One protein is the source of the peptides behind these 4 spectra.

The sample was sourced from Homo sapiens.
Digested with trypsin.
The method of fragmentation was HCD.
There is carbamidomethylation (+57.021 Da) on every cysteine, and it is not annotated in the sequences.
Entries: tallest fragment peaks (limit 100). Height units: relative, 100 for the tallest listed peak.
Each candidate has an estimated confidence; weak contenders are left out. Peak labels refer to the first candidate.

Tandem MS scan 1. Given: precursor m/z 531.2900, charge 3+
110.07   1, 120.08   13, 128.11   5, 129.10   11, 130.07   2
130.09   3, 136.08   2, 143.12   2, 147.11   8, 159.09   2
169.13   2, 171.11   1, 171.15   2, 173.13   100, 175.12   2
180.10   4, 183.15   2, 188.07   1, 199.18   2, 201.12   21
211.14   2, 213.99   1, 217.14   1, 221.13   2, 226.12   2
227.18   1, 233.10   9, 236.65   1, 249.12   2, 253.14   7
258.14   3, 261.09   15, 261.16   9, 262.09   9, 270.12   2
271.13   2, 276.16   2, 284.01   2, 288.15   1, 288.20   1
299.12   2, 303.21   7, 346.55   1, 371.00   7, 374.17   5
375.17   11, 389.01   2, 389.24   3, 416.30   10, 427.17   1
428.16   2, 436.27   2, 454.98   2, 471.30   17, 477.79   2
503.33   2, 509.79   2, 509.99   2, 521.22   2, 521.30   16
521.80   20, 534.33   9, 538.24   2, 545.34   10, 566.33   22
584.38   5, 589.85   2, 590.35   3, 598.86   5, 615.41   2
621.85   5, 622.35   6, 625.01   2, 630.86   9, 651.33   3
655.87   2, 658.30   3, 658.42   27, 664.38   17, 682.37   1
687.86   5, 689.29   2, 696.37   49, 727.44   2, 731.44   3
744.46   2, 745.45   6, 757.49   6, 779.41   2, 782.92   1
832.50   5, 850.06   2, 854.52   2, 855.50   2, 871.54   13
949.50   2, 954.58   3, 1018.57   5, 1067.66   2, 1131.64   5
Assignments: [(147.11, "y1 +K"), (303.21, "y2 +R"), (416.30, "y3 +L"), (545.34, "y4 +E"), (658.42, "y5 +L"), (757.49, "y6 +V"), (871.54, "y7 +N"), (436.27, "y7 2+"), (1018.57, "y8 +M[+15.9949]"), (509.79, "y8 2+"), (566.33, "y9 2+ +L"), (630.86, "y10 2+ +E"), (696.37, "y11 2+ +M"), (201.12, "b2 +SI"), (129.10, "y1-H2O"), (130.09, "y1-NH3"), (854.52, "y7-NH3"), (954.58, "y8-CH4SO"), (477.79, "y8-CH4SO 2+"), (1067.66, "y9-CH4SO"), (534.33, "y9-CH4SO 2+"), (598.86, "y10-CH4SO 2+"), (621.85, "y10-H2O 2+"), (622.35, "y10-NH3 2+"), (664.38, "y11-CH4SO 2+"), (687.86, "y11-NH3 2+"), (173.13, "a2"), (233.10, "int. ME-CO"), (261.09, "int. ME"), (374.17, "int. IME")]
Likeliest peptide: SIMELM[+15.9949]NVLELRK (99%)
Probably co-isolated: M[+15.9949]NLPGEVTFLPLNK, 3+, precursor 530.29. Ions: y2 261.16, b2 262.09, b3 375.17, y4 471.30, y5 584.38, y6 731.44

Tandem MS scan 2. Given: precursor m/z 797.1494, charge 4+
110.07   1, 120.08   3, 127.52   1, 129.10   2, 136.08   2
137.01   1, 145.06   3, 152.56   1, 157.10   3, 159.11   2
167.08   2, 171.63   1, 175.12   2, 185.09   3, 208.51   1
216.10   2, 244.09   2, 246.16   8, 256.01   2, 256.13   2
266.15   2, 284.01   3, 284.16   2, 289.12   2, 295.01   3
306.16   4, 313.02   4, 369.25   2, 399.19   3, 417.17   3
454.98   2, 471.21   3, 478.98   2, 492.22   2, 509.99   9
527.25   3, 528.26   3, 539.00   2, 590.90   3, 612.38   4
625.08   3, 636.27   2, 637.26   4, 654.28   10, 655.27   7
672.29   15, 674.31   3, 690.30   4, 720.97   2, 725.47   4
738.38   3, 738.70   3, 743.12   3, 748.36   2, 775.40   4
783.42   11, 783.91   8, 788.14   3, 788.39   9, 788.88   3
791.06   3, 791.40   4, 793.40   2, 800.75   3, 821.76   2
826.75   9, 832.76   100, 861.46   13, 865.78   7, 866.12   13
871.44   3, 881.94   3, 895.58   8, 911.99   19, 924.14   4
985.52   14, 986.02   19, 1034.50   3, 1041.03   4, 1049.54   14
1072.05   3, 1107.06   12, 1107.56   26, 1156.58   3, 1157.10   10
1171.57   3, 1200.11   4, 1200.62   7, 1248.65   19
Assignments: [(175.12, "y1 +R"), (306.16, "y2 +M"), (492.22, "y4 +GE"), (783.42, "y14 2+"), (861.46, "y16 2+ +GV"), (911.99, "y17 2+ +T"), (985.52, "y18 2+ +F"), (1049.54, "y19 2+ +Q"), (1107.06, "y20 2+ +D"), (738.38, "y20 3+"), (1156.58, "y21 2+ +V"), (1200.11, "y22 2+ +S"), (1248.65, "y23 2+ +P"), (832.76, "y23 3+"), (865.78, "y24 3+ +V"), (145.06, "b2 +GS"), (289.12, "b4 +GS"), (417.17, "b5 +Q"), (690.30, "b8 +SSV"), (1041.03, "y19-NH3 2+"), (672.29, "b8-H2O"), (129.10, "int. GV-CO"), (157.10, "int. GV"), (167.08, "int. PS-H2O"), (185.09, "int. PS"), (216.10, "int. SQ"), (244.09, "int. DQ"), (266.15, "int. SVP-H2O"), (284.16, "int. SVP"), (399.19, "int. PSVD"), (527.25, "int. PSVDQ"), (674.31, "int. PSVDQF"), (120.08, "Imm-F"), (866.12, "y24 3+ iso1"), (986.02, "y18 2+ iso1"), (1107.56, "y20 2+ iso1"), (1200.62, "y22 2+ iso1")]
Likeliest peptide: GSGSQSSVPSVDQFTGVGIRVSFTGKQGEMR (99%)

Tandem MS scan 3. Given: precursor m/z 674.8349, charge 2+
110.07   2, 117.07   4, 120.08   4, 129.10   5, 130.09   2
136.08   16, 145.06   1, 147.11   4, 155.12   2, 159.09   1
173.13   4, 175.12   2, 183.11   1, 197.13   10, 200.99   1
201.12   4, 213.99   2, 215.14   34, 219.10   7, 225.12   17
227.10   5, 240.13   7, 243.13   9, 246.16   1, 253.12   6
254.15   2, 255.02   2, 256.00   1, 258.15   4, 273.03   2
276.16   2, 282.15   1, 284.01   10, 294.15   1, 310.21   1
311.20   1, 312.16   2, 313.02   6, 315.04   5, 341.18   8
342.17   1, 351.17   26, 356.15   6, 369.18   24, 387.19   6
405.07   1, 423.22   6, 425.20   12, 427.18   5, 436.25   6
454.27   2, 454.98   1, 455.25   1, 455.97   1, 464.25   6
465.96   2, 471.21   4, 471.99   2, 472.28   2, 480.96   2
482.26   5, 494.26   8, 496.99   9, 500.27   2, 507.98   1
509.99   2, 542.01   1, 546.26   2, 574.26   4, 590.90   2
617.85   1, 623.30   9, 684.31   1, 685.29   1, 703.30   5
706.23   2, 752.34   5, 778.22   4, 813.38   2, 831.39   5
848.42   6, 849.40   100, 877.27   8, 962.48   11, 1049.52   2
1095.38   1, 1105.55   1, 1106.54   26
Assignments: [(147.11, "y1 +K"), (276.16, "y2 +E"), (423.22, "y3 +F"), (494.26, "y4 +A"), (623.30, "y5 +E"), (752.34, "y6 +Q[+0.9840]"), (849.40, "y7 +P"), (425.20, "y7 2+"), (962.48, "y8 +L"), (1049.52, "y9 +S"), (1106.54, "y10 +G"), (243.13, "b2 +EL"), (387.19, "b4 +GS"), (500.27, "b5 +L"), (129.10, "y1-H2O"), (130.09, "y1-NH3"), (258.15, "y2-H2O"), (831.39, "y7-H2O"), (225.12, "b2-H2O"), (282.15, "b3-H2O"), (369.18, "b4-H2O"), (482.26, "b5-H2O"), (215.14, "a2"), (472.28, "a5"), (117.07, "int. GS-CO"), (145.06, "int. GS"), (173.13, "int. SL-CO"), (183.11, "int. SL-H2O"), (201.12, "int. SL"), (227.10, "int. PQ[+0.9840]"), (356.15, "int. PQ[+0.9840]E"), (427.18, "int. PQ[+0.9840]EA"), (574.26, "int. PQ[+0.9840]EAF"), (703.30, "int. PQ[+0.9840]EAFE"), (120.08, "Imm-F")]
Likeliest peptide: ELGSLPQ[+0.9840]EAFEK (99%)

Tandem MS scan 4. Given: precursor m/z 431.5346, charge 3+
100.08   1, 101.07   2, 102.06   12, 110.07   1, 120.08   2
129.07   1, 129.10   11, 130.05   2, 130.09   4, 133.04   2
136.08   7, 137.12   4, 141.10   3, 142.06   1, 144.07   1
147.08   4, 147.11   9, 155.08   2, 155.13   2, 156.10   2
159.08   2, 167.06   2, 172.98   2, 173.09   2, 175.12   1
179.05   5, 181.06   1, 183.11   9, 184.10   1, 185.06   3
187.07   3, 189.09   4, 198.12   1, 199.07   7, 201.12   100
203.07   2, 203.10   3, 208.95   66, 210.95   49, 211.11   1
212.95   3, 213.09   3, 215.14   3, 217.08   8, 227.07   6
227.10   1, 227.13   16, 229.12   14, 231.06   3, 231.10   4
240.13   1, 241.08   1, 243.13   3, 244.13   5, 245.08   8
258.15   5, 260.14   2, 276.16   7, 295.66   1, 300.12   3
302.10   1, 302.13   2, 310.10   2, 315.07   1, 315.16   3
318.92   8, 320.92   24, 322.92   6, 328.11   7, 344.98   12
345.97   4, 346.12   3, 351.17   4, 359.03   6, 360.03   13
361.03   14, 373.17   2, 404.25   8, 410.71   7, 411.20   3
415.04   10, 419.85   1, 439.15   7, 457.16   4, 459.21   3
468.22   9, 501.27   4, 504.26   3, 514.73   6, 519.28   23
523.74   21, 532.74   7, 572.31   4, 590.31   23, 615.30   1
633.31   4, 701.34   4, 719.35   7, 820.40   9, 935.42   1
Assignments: [(147.11, "y1 +K"), (276.16, "y2 +E"), (404.25, "y3 +K"), (519.28, "y4 +N[+0.9840]"), (260.14, "y4 2+"), (590.31, "y5 +A"), (295.66, "y5 2+"), (719.35, "y6 +E"), (820.40, "y7 +T"), (410.71, "y7 2+"), (468.22, "y8 2+ +D"), (532.74, "y9 2+ +E"), (229.12, "b2 +DL"), (129.10, "y1-H2O"), (130.09, "y1-NH3"), (258.15, "y2-H2O"), (501.27, "y4-H2O"), (572.31, "y5-H2O"), (701.34, "y6-H2O"), (351.17, "y6-H2O 2+"), (459.21, "y8-H2O 2+"), (523.74, "y9-H2O 2+"), (211.11, "b2-H2O"), (201.12, "a2"), (302.13, "int. TEA"), (315.16, "int. AN[+0.9840]K"), (328.11, "int. EDT-H2O"), (346.12, "int. EDT"), (373.17, "int. N[+0.9840]KE"), (102.06, "Imm-E")]
Likeliest peptide: DLEDTEAN[+0.9840]KEK (99%)

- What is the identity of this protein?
  Structural maintenance of chromosomes protein 3 (SMC3, Q9UQE7).

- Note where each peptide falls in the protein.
  DLEDTEANKEK (419-429), ELGSLPQEAFEK (945-956), SIMELMNVLELRK (1013-1025), GSGSQSSVPSVDQFTGVGIRVSFTGKQGEMR (1080-1110).

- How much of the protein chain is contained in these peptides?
  67 of 1217 residues covered (6%).